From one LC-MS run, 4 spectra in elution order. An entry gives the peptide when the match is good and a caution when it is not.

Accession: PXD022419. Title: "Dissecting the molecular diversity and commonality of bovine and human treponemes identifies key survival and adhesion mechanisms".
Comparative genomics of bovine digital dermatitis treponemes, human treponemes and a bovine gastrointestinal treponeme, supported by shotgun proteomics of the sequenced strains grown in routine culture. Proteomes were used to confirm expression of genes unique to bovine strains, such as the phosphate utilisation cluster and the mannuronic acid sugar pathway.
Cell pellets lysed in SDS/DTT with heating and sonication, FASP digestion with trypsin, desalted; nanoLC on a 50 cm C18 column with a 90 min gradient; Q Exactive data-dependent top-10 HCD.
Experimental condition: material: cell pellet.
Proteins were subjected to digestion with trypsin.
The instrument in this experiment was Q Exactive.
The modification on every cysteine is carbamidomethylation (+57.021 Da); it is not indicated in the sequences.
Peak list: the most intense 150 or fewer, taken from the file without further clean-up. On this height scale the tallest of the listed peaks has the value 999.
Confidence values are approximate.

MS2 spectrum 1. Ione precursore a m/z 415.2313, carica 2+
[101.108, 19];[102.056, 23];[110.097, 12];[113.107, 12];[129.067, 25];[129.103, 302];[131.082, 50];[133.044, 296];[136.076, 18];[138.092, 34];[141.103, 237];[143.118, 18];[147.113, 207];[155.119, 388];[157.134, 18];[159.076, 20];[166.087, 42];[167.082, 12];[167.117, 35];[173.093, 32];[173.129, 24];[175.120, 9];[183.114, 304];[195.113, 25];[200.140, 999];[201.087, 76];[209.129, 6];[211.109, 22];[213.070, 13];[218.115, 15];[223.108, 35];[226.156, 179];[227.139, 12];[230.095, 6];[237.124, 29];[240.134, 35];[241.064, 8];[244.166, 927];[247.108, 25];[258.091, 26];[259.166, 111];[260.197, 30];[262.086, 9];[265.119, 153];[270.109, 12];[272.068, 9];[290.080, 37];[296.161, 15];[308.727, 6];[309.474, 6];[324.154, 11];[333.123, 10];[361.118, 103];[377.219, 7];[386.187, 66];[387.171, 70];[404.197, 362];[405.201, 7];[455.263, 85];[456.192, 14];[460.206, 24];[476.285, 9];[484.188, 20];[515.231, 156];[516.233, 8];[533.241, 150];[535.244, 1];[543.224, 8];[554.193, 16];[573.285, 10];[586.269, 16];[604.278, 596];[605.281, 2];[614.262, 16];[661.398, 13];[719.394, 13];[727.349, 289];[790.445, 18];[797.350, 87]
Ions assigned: none
Putative peptide: no reliable match

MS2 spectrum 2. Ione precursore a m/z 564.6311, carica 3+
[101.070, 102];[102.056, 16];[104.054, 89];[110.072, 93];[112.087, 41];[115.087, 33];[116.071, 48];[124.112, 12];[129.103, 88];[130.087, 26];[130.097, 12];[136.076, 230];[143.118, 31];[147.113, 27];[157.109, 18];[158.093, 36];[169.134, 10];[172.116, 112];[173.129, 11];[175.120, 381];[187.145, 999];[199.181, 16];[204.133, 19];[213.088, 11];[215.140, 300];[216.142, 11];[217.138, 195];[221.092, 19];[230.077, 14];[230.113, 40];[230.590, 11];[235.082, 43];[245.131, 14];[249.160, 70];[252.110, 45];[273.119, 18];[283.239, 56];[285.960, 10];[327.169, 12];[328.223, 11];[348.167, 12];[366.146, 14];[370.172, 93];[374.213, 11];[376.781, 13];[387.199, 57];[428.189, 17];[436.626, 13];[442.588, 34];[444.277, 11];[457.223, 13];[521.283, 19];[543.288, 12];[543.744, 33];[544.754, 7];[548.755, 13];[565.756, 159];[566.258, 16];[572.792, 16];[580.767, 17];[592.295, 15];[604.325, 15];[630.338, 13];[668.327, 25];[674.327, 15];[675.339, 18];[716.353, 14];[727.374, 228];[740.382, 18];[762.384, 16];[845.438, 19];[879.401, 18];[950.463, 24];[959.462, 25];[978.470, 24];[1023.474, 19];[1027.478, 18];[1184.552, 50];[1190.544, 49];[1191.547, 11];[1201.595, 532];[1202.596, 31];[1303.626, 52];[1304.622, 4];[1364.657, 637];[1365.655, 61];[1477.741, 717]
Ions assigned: none
Putative peptide: not identified

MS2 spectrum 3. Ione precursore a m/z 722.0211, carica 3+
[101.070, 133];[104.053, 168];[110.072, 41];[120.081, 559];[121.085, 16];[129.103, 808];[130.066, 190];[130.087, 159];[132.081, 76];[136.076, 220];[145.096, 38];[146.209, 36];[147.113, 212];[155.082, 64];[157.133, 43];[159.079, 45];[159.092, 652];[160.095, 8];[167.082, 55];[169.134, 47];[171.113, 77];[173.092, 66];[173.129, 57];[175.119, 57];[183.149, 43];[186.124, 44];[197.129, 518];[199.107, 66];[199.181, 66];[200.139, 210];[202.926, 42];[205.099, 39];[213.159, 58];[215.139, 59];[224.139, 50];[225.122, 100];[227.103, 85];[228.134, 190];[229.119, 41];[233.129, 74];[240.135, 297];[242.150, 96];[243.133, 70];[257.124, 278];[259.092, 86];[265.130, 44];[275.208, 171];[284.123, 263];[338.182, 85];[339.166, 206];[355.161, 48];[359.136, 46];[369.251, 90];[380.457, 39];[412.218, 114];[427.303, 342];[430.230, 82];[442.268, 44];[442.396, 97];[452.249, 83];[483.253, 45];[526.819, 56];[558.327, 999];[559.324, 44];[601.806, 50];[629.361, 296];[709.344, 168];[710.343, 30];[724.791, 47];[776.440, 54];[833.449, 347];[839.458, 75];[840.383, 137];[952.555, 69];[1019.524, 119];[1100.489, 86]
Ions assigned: 147.113 [y1 +K], 275.208 [y2 +K], 558.327 [y5 +PGE], 629.361 [y6 +A], 776.440 [y7 +F], 833.449 [y8 +G], 1019.524 [y9 +W], 242.150 [b2 +QI], 129.103 [y1-18], 130.087 [y1-17], 224.139 [b2-18], 225.122 [b2-17], 338.182 [b3-18], 339.166 [b3-17], 452.249 [b4-17], 709.344 [b6-18], 840.383 [b7-18], 101.070 [a1], 145.096 [internal AT-28], 155.082 [internal PG], 173.092 [internal AT], 200.139 [internal IN-28], 205.099 [internal GF], 215.139 [internal IE-28], 228.134 [internal IN], 243.133 [internal IE], 259.092 [internal EE], 284.123 [internal PGE], 355.161 [internal APGE], 359.136 [internal DWG], 412.218 [internal PGEK], 104.053 [imm. M], 120.081 [imm. F], 159.092 [imm. W], 121.085 [imm. F iso1], 160.095 [imm. W iso1], 710.343 [b6-18 iso1]
Putative peptide: QINIEEMATDWGFAPGEKK - 90%

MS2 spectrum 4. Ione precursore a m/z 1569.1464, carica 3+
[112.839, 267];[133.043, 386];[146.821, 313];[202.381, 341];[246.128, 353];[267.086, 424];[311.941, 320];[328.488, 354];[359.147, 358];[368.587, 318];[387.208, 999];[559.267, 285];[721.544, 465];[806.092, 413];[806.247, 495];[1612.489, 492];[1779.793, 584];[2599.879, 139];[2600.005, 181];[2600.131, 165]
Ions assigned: none
Putative peptide: none found